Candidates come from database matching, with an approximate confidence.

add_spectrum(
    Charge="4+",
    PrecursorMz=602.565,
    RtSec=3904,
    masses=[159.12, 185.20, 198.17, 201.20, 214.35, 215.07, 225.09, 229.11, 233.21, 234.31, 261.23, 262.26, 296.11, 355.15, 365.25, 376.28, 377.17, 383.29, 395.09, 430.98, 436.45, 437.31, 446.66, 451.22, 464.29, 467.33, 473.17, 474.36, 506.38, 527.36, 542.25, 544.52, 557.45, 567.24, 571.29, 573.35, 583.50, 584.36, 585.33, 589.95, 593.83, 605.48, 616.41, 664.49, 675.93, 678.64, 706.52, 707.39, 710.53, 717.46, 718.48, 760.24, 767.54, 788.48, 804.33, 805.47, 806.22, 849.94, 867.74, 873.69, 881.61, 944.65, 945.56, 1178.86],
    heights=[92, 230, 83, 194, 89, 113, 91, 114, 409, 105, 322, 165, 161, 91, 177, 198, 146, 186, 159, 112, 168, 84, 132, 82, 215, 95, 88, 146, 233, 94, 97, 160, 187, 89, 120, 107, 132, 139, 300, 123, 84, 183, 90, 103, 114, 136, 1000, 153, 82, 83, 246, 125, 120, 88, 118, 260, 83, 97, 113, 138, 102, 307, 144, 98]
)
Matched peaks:
  474.36 y4
  573.35 y5 +V
  710.53 y6 +H
  1178.86 y11
  589.95 y11^2
  804.33 y15^2
  261.23 b2 +ME
  376.28 b3 +D
  473.17 b4 +P
  881.61 b8-NH3
  233.21 a2
Candidate peptides: {"MEDPTVKPMLSPSQGVHVVVEK": "99%"}
Monoisotopic mass: 2406.2287 Da; Cleavages seen: 8 of 21; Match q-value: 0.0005; Measured neutral mass: 2406.231 Da

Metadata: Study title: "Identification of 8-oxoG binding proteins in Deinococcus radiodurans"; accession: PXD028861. The origin of the sample is Deinococcus radiodurans R1 = ATCC 13939 = DSM 20539. Lysates were pulled down with biotinylated 8-oxoG or unmodified 24-mer RNA on streptavidin beads and eluted with high salt. The eluate was run briefly into SDS-PAGE and digested with trypsin in-gel. LC-MS/MS on Orbitrap, with Sequest HT spectral counting. Recorded for this sample: strain: R1 (ATCC 13939); material: whole-cell lysate; genotype: wild type; treatment: 8-oxoG-modified RNA bait; medium: TGY; time: harvested at OD600 0.8; extract: RNA affinity pull-down eluate. The protease here was trypsin. These are HCD spectra. The fragment scans are low resolution (about ±0.5 m/z).